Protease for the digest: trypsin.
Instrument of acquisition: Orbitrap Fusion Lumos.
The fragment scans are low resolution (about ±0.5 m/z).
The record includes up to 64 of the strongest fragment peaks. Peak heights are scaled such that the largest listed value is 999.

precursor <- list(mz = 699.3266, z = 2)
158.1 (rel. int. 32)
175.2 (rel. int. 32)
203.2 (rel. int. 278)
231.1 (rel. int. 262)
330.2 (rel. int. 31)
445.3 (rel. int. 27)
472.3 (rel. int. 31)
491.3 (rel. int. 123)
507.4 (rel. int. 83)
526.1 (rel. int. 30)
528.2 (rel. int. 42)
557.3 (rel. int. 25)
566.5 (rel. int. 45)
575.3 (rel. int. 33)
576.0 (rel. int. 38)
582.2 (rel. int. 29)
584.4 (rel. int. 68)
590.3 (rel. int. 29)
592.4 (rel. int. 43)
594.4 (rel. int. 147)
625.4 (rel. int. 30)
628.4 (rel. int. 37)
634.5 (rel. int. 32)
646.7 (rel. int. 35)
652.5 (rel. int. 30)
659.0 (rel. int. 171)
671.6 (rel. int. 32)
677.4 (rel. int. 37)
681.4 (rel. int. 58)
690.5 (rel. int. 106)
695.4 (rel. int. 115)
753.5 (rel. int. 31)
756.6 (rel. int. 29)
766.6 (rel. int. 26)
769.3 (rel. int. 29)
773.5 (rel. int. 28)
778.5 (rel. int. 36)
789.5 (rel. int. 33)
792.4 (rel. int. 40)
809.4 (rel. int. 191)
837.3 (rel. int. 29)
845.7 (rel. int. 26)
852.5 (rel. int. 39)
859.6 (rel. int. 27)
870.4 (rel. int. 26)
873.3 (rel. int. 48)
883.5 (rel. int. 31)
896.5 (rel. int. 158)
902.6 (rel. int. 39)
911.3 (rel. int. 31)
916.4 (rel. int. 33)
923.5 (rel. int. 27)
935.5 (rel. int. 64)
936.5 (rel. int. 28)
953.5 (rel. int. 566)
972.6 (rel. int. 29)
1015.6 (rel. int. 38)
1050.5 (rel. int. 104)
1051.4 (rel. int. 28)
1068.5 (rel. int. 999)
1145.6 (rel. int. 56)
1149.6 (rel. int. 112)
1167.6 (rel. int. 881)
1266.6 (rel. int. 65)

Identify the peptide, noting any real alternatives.
MVVDGSNTSGFQR, probability 99%

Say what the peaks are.
175.2 -> y1, 507.4 -> y4, 594.4 -> y5, 695.4 -> y6, 809.4 -> y7, 896.5 -> y8, 953.5 -> y9, 1068.5 -> y10, 1167.6 -> y11, 584.4 -> y11(2+), 1266.6 -> y12, 231.1 -> b2, 330.2 -> b3, 445.3 -> b4, 158.1 -> y1-NH3, 677.4 -> y6-H2O, 792.4 -> y7-NH3, 935.5 -> y9-H2O, 1050.5 -> y10-H2O, 1149.6 -> y11-H2O, 873.3 -> b9-H2O, 203.2 -> a2, 690.5 -> precursor-H2O(2+)

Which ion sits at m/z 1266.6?
That's y12 at m/z 1266.6, in other words the last 12 residues (VVDGSNTSGFQR), charge 1+.

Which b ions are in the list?
b2, b3 and b4.

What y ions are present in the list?
y1, y4, y5, y6, y7, y8, y9, y10, y11 and y12.

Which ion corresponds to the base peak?
The peak at m/z 1068.5 belongs to y10, i.e. the last 10 residues (DGSNTSGFQR), charge 1+.